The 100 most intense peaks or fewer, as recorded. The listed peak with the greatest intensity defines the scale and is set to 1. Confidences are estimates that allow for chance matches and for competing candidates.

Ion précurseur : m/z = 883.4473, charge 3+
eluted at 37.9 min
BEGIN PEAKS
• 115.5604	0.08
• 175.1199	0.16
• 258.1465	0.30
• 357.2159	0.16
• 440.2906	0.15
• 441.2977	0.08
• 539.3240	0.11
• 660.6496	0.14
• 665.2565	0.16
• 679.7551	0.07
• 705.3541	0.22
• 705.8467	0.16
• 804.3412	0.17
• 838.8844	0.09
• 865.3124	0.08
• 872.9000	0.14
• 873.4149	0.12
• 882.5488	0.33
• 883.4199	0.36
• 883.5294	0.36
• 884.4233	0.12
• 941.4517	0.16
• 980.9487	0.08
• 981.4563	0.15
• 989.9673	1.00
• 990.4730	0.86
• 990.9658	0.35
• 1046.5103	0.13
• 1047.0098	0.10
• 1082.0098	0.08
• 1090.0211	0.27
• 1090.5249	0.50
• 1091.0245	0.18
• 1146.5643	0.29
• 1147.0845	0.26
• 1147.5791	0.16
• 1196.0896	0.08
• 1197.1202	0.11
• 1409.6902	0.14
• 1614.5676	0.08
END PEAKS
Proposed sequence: SGLVLSLPHGYDGQGPEHSSGRLER
P(correct): 90%
Mass error: +3.7 ppm
Share of listed intensity explained: 63%
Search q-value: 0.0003
Protein match: 2-oxoglutarate dehydrogenase, mitochondrial (KGD1, P20967)
Location: 767-791
Observed mass: 2647.320 Da
Peak annotations:
989.97: y18++
990.47: y18++ isotope
1090.52: y20++ isotope
990.97: y18++ 2nd isotope
258.15: b3+
1146.56: y21++
1090.02: y20++
705.35: y13++
1091.02: y20++ 2nd isotope
357.22: b4+
941.45: y17++
175.12: y1+
981.46: y18-NH3++
872.90: y16++
1409.69: y13+
1046.51: y19++
539.32: b6-H2O+
1047.01: y19++ isotope
1196.09: y22++
980.95: y18-H2O++

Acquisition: The sample comes from Saccharomyces cerevisiae. Sample details: material: mitochondria; genotype: wild type; method: Orbitrap Exploris 480, DDA positive mode. Digestion protease: trypsin. Ion dissociation was performed by HCD.